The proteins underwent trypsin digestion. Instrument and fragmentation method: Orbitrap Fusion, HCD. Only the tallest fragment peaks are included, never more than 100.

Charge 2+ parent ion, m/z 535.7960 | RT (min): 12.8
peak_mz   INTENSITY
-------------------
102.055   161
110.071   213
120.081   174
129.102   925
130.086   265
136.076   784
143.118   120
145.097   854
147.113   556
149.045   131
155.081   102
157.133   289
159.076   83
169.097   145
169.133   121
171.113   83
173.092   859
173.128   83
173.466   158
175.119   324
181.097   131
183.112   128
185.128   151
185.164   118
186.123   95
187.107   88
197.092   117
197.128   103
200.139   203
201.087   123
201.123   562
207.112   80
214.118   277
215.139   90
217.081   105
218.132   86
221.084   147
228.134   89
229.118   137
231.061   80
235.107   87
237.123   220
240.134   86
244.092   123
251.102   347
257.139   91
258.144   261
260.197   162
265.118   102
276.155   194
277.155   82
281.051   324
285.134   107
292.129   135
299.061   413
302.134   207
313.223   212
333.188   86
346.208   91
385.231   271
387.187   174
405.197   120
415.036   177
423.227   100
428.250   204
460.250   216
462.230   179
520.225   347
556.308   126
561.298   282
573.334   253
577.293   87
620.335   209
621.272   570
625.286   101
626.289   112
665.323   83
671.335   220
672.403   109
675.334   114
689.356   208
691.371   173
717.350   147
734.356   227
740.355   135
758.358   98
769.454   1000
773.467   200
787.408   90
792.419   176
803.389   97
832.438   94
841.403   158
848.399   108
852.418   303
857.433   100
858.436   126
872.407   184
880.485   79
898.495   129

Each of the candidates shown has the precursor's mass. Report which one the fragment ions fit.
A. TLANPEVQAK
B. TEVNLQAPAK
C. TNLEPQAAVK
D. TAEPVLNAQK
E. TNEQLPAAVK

It is D, TAEPVLNAQK. The matched b and y ions number 3 for A, 1 for B, 2 for C, 10 for D and 2 for E.

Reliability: 0.99
Peak identities:
147.113,y1
346.208,y3
460.250,y4
573.334,y5
672.403,y6
769.454,y7
385.231,y7 2+
898.495,y8
173.092,b2
302.134,b3
129.102,y1-H2O
130.086,y1-NH3
258.144,y2-NH3
556.308,y5-NH3
880.485,y8-H2O
155.081,b2-H2O
145.097,a2
102.055,E immonium